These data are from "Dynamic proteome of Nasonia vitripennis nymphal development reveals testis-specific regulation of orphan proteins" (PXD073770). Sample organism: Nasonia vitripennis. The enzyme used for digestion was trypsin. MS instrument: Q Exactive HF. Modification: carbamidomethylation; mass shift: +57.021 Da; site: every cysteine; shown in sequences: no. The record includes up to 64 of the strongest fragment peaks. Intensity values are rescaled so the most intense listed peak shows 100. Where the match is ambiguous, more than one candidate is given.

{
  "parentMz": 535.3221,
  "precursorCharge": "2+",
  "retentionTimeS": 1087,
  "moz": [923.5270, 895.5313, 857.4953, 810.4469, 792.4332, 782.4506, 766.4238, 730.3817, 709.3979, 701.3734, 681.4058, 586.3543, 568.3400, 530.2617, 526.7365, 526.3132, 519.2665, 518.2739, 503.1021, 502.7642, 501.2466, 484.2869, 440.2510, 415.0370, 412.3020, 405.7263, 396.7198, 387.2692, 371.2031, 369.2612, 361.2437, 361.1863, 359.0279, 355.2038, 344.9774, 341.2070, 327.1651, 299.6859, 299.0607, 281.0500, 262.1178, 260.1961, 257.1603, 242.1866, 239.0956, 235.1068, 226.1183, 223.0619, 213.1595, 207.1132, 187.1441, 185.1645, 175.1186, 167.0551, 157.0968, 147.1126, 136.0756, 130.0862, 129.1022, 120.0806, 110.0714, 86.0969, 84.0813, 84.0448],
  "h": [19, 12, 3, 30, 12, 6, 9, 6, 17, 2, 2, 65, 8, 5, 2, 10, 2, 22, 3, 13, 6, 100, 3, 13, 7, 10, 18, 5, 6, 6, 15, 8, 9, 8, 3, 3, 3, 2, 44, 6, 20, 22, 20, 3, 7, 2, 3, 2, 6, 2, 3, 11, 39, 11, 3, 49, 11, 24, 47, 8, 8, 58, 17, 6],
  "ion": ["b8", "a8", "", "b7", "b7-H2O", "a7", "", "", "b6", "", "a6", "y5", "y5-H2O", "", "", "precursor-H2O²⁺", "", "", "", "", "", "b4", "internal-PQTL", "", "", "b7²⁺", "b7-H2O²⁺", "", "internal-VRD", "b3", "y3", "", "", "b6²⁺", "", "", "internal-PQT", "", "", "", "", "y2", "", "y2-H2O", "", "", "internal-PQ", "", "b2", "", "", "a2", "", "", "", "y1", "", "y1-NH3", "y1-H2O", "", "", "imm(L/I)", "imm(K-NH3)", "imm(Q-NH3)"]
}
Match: IVRDPQTLK
Confidence: 99%
Formula: C47H84N14O14; Calculated monoisotopic mass: 1068.6291 Da; Error: +0.5 ppm; Share of listed intensity explained: 66%; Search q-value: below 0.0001; Species: Nasonia vitripennis; Observed mass: 1068.630 Da; Order taken from the database: I1-V2, P5-Q6